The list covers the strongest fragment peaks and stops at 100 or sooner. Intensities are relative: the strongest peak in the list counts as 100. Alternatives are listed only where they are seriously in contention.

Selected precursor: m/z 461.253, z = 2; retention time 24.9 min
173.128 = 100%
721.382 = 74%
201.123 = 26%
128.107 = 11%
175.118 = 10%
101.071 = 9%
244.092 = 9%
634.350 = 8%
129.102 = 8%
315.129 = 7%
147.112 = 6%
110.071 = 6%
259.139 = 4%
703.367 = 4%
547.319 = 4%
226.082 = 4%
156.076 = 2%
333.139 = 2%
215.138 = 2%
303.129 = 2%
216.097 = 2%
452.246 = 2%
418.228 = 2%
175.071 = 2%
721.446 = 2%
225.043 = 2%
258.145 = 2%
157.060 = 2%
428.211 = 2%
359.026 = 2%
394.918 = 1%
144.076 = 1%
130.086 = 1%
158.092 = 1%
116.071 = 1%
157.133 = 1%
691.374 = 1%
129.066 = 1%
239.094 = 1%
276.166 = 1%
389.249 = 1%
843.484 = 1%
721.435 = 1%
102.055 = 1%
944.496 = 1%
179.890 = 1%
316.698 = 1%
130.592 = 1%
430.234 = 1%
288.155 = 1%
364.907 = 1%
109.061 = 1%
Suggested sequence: TVSSSAITR
ID confidence: firm, 99%
Modifications: none
Formula: C37H68N12O15
Matched intensity: 72%
Bond coverage: 6 of 8
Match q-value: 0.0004
Neutral mass: 920.491 Da
Order not fixed by the main ion series: T1-V2, S5-A6
Explained peaks: 157.060: internal SS-H2O, 158.092: y1-NH3, 173.128: a2, 175.071: internal SS, 175.118: y1, 201.123: b2, 215.138: internal IT, 259.139: y2-NH3, 276.166: y2, 288.155: b3, 333.139: internal SSSA, 389.249: y3, 452.246: parent-H2O²⁺, 547.319: y5, 634.350: y6, 703.367: y7-H2O, 721.382: y7

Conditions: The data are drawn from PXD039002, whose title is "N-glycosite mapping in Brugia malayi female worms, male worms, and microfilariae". The sample originates from Brugia malayi. Sample conditions: material: whole worms; time: adult female; treatment: PNGase F deglycosylation in 18O water; extract: total tryptic peptides (no enrichment). Enzyme: trypsin. The spectra come from Q Exactive, and fragmentation was by HCD.